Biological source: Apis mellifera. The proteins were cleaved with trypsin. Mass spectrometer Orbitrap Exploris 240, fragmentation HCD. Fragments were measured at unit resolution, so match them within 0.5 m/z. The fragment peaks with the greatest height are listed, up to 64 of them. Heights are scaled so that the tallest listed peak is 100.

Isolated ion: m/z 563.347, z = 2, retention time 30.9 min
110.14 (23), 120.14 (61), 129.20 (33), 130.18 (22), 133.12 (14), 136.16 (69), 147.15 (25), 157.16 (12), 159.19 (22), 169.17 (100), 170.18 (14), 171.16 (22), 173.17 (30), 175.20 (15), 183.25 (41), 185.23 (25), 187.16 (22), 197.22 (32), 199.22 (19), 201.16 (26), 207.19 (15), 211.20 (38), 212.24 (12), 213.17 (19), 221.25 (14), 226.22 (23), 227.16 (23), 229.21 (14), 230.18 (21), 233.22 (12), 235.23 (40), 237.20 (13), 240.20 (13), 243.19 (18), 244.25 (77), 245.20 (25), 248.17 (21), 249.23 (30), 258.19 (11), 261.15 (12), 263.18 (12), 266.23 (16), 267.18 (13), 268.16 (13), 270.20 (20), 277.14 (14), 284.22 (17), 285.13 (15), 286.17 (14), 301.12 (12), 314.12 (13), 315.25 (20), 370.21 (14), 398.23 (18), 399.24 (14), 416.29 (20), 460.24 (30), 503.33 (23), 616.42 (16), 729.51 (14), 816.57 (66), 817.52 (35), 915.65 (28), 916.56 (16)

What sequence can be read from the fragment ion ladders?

For the precursor at m/z 563.347 in charge state 2+, the neutral mass is 1124.679 Da.

From a start of water plus a proton (19.018), the y ions read from the C-terminal end:
y1 147.15: +128.13 = K/Q
y2 244.25: +97.10 = P
y3 315.25: +71.00 = A
y4 416.29: +101.04 = T
y5 503.33: +87.04 = S
y6 616.42: +113.09 = L/I
y7 729.51: +113.09 = L/I
y8 816.57: +87.06 = S
y9 915.65: +99.08 = V
From the final y ion to the whole peptide (MH+): 210.04 = perhaps L/I + P (order unknown)

Together the steps give <210.04>VSLLSTAP(K/Q), with each open stretch written as its mass. I and L are not distinguished.

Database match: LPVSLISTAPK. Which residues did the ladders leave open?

The gap of 210.04 is LP, calculated 210.137.
Its calculated mass is 1124.681 Da, and the precursor gives 1124.679.

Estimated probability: 99%
Matched peaks: 147.15 = y(1) | 244.25 = y(2) | 315.25 = y(3) | 416.29 = y(4) | 503.33 = y(5) | 616.42 = y(6) | 729.51 = y(7) | 816.57 = y(8) | 915.65 = y(9) | 211.20 = b(2) | 129.20 = y(1)-H2O | 226.22 = y(2)-H2O | 183.25 = a(2) | 817.52 = y(8) 13C | 916.56 = y(9) 13C